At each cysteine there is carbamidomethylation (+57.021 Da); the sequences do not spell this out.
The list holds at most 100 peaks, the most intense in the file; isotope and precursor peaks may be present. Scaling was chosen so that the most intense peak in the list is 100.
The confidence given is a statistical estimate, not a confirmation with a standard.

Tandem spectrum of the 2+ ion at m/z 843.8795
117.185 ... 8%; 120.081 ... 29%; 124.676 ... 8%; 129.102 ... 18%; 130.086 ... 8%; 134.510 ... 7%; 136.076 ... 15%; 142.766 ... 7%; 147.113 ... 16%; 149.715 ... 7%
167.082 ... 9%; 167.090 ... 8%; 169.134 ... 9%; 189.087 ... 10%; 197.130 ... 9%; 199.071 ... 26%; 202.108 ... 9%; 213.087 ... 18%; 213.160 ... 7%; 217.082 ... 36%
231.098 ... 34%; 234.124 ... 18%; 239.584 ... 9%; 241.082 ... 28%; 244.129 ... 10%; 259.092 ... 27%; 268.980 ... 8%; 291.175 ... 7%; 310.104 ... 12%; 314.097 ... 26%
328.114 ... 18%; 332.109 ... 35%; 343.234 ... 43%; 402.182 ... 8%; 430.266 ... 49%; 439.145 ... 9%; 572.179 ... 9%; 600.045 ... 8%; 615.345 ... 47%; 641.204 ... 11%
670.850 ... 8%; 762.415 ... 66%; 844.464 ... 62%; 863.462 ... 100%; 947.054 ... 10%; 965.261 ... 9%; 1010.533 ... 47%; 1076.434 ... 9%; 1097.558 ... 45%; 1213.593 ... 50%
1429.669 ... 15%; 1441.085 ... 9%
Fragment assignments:
- imm(F), 120.081
- y1-H2O, 129.102
- y1-NH3, 130.086
- y1, 147.113
- internal PV-CO, 169.134
- internal ES-CO, 189.087
- internal PV, 197.130
- internal ES-H2O, 199.071
- internal ES, 217.082
- a2, 231.098
- b2-H2O, 241.082
- b2, 259.092
- internal SED-H2O, 314.097
- b3-H2O, 328.114
- internal SED, 332.109
- y3, 343.234
- y4, 430.266
- b5-H2O, 572.179
- y6, 615.345
- y7, 762.415
- y8, 863.462
- y9, 1010.533
- y10, 1097.558
Best hit: EESEDSFTFGQSPVK, confident, 99%
Formula: C73H107N17O29 | Precursor mass error: +1.4 ppm | Bonds covered: 9 of 14 | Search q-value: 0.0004 | Source protein: S1 RNA-binding domain-containing protein 1 (Srbd1, Q497V5) | Protein's organism: Mus musculus

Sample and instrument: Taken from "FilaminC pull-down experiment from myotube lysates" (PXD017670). Organisms in this study: Homo sapiens and Mus musculus. The sample: strain: C2 myotubes; material: myotube lysate pull-down eluate (gel band). Proteolysis was carried out with trypsin. The instrument was Q Exactive. The software merged each recognised isotope cluster into one peak at charge 1.